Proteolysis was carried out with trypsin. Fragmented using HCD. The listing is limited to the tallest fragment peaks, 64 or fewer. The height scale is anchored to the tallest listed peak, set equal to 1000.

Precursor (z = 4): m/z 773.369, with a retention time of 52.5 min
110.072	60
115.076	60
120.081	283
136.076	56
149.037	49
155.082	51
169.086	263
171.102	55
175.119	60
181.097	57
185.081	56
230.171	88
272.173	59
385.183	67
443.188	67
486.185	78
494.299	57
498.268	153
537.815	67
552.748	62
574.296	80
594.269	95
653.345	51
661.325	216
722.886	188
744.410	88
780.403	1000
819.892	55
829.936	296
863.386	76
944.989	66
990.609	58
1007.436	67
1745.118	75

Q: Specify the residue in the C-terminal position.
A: Residue: arginine (R).

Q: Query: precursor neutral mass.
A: 3089.447 Da, the result of (m/z minus 1.00728) times 4.

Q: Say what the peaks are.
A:
y(1): 175.12
y(5): 574.30
y(6): 661.33
y(8): 863.39
y(10): 1007.44
y(11)++: 552.75
b(5)++: 494.30
b(6)++: 537.82
b(10)++: 722.89
b(11)++: 780.40
b(12)++: 829.94
y(12)-H3PO4++: 594.27
b(14)-H3PO4++: 944.99
internal PG: 155.08
internal PGTDD: 486.19
imm. F: 120.08
tag ion: 230.17

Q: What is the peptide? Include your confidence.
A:
  (tmt)-SK(tmt)EPSSPGTDDVFT(ph)PGSSDSPSSQR	near certain

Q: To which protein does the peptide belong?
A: Sodium/hydrogen exchanger 1 (Slc9a1, Q61165), residues 771 to 795.

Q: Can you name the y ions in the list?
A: y1, y5, y6, y8, y10 and y11.